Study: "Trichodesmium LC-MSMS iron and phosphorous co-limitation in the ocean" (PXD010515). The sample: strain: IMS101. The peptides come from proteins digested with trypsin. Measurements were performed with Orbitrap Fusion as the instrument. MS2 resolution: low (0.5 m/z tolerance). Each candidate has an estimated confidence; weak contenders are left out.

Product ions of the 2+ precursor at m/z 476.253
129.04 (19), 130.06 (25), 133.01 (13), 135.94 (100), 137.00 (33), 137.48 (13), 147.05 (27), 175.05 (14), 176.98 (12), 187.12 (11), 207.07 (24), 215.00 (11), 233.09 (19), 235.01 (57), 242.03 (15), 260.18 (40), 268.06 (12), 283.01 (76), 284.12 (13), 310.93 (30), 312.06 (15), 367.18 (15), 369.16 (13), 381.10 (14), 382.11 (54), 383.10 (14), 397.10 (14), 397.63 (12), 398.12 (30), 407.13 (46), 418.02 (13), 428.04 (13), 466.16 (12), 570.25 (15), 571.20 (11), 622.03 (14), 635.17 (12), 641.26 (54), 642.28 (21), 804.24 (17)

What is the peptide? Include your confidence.
FYAYFLK (confident)

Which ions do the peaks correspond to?
- y1-H2O, 129.04
- immonium Y, 135.94
- y1, 147.05
- y2-H2O, 242.03
- y2, 260.18
- a2, 283.01
- b2, 310.93
- b3, 382.11
- b3 iso1, 383.10
- y3, 407.13
- y4, 570.25
- y5, 641.26
- y5 iso1, 642.28
- y6, 804.24

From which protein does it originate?
DUF262 domain-containing protein (Tery_0598, Q118N2), residues 188 to 194.

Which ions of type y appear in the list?
y1, y2, y3, y4, y5 and y6.

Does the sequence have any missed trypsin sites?
It has none.

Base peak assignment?
The peak at m/z 135.94 is assigned to immonium Y, which represents the immonium ion of tyrosine.